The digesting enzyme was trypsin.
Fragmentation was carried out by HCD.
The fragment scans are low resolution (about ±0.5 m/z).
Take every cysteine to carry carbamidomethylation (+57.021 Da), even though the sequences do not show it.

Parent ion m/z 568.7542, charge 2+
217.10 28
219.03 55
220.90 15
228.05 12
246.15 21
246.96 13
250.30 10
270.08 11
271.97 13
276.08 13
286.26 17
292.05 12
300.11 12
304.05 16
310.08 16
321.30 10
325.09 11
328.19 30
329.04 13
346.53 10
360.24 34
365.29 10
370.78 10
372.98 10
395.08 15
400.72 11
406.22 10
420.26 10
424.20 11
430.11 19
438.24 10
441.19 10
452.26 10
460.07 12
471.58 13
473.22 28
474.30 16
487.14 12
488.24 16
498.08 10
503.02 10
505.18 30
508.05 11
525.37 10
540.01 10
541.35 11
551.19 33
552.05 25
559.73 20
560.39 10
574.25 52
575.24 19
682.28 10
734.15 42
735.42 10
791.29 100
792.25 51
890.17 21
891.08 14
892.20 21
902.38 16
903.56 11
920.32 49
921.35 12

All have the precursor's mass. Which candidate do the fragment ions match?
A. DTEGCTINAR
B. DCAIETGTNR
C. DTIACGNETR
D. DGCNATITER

A
Matching b and y ions: 10 for A, 2 for B, 4 for C and 2 for D.

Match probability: 99%
Annotated peaks: 246.15: y2 +AR, 360.24: y3 +N, 473.22: y4 +I, 574.25: y5 +T, 734.15: y6 +C, 791.29: y7 +G, 920.32: y8 +E, 217.10: b2 +DT, 228.05: y2-H2O, 328.19: b3-H2O, 559.73: precursor-H2O^2, 575.24: y5 13C, 792.25: y7 13C, 921.35: y8 13C